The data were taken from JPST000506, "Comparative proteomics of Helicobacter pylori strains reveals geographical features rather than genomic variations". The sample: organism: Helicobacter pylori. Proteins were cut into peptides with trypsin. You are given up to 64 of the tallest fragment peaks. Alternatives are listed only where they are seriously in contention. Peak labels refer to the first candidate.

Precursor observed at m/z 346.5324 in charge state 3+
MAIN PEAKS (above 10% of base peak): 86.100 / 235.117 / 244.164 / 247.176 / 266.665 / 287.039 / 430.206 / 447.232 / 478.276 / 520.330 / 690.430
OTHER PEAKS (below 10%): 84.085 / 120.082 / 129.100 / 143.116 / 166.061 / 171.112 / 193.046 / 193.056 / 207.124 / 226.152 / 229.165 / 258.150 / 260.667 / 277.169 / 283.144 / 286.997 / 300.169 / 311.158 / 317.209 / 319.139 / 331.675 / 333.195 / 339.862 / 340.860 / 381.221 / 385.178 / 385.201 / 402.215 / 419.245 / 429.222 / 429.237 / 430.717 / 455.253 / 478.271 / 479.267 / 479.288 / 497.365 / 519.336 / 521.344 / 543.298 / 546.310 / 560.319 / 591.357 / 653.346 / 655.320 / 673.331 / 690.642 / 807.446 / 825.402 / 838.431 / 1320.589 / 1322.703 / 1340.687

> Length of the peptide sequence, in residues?
A total of 9 residues.

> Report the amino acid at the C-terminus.
Lysine [K].

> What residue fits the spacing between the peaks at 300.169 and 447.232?
The match is phenylalanine (F): gap 147.063, residue mass 147.068.

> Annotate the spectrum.
- 244.164: y2 +PK
- 381.221: y3 +H
- 478.276: y4 +P
- 591.357: y5 +I
- 455.253: y8^2 +GNF
- 300.169: b3 +KGN
- 447.232: b4 +F
- 560.319: b5 +I
- 226.152: y2-H2O
- 283.144: b3-NH3
- 429.222: b4-H2O
- 430.206: b4-NH3
- 543.298: b5-NH3
- 340.860: precursor-NH3^3
- 207.124: internal PH-CO
- 235.117: internal PH
- 319.139: internal GNF
- 120.082: imm F

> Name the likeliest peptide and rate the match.
- KGNFIPHPK	very high, 99%